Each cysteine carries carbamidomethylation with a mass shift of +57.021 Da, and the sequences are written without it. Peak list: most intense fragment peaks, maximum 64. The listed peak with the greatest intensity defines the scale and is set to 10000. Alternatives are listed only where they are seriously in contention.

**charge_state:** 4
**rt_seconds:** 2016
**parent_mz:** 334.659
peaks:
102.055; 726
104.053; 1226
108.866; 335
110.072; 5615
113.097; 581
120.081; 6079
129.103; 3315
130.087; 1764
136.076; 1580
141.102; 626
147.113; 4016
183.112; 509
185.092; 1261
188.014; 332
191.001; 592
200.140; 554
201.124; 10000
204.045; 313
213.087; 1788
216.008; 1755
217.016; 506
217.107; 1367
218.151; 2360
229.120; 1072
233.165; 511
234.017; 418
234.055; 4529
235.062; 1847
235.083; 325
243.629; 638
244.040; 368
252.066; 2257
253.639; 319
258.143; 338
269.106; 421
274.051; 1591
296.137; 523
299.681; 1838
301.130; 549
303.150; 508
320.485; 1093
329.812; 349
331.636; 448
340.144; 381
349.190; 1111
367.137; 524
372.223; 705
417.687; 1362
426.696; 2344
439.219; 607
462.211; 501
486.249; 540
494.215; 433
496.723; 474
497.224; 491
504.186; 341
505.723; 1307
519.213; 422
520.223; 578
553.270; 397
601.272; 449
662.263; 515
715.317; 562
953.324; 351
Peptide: PDLSAHNN(+0.98)HMAK
Chance of being right: 85%
Also possible: PDLSAHN(+0.98)NHMAK (confidence 15%)
Too few site-determining ions to place the modification firmly.
Monoisotopic mass: 1334.6037 Da | Backbone bonds with an ion: 10 of 11 | Source protein: Creatine kinase B-type (CKB, P12277) | Position in protein: 21-32 | Protein's organism: Homo sapiens | Observed mass: 1334.607 Da | Order not shown by the fragments: P1-D2
Marked peaks, taking the likeliest candidate: 147.113 y1, 218.151 y2, 349.190 y3, 486.249 y4, 243.629 y4^2+, 601.272 y5, 715.317 y6, 426.696 y7^2+, 462.211 y8^2+, 505.723 y9^2+, 213.087 b2, 494.215 b9^2+, 329.812 b9^3+, 129.103 y1-18, 130.087 y1-17, 200.140 y2-18, 201.124 y2-17, 496.723 y9-18^2+, 553.270 y10-18^2+, 185.092 a2, 229.120 int(DL), 269.106 int(HM), 296.137 int(SAH), 340.144 int(HMA), 367.137 int(HNN(+0.98)), 104.053 imm M, 110.072 imm H, 497.224 y9-18^2+ 13C

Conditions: This sample is of Homo sapiens origin. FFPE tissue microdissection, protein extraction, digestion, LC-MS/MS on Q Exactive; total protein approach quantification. Conditions of this sample: material: colorectal tissue, microdissected cells (FFPE); clinical group: adenoma. Spectra were acquired by HCD fragmentation.